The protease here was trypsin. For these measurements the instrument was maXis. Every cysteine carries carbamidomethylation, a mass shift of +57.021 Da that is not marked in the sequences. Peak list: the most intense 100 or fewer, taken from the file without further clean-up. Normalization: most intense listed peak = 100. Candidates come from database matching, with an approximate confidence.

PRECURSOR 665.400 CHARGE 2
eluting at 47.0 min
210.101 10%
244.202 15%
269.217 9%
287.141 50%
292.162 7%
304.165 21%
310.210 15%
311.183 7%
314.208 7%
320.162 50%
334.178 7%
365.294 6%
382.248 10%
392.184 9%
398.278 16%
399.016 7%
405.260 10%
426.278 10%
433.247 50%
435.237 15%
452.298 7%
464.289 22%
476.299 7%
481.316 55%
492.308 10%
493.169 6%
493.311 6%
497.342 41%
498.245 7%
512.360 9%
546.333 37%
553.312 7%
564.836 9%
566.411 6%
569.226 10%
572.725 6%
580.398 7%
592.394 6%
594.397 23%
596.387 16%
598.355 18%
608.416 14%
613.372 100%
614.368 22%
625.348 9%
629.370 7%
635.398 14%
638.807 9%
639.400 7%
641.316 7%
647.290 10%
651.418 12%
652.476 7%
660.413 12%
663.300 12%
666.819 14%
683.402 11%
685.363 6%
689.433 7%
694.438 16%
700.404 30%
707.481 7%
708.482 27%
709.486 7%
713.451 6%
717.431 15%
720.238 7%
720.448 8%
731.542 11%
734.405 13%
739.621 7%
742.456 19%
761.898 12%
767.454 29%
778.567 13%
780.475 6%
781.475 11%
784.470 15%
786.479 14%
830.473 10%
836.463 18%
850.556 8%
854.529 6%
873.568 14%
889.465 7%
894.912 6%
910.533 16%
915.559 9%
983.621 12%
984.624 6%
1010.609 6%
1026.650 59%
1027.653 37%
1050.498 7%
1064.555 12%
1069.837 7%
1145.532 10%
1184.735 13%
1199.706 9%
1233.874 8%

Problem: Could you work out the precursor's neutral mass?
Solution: 1328.785 Da, the result of (m/z minus 1.00728) times 2.

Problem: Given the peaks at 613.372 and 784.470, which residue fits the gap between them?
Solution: Gap: 171.098 | Match: lysine (K) with carbamylation | Residue mass: 171.101

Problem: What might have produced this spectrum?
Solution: GYVIIK(carb)PLVWV
Assignment confidence: fairly high, 90%

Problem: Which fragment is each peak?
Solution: y2 +WV = 304.165 | y5 +PLV = 613.372 | y6 +K(carb) = 784.470 | b3 +GYV = 320.162 | b4 +I = 433.247 | b5 +I = 546.333 | b6 +K(carb) = 717.431 | b8++ +PL = 464.289 | b9 +V = 1026.650 | y6-NH3 = 767.454 | b6-NH3 = 700.404 | b8-NH3 = 910.533 | b10-NH3++ = 598.355 | a3 = 292.162 | a6 = 689.433 | internal IK(carb)P = 382.248 | internal IIK(carb) = 398.278 | internal K(carb)PLV = 481.316 | b9 iso1 = 1027.653

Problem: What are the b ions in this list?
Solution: b3, b4, b5, b6, b8 and b9.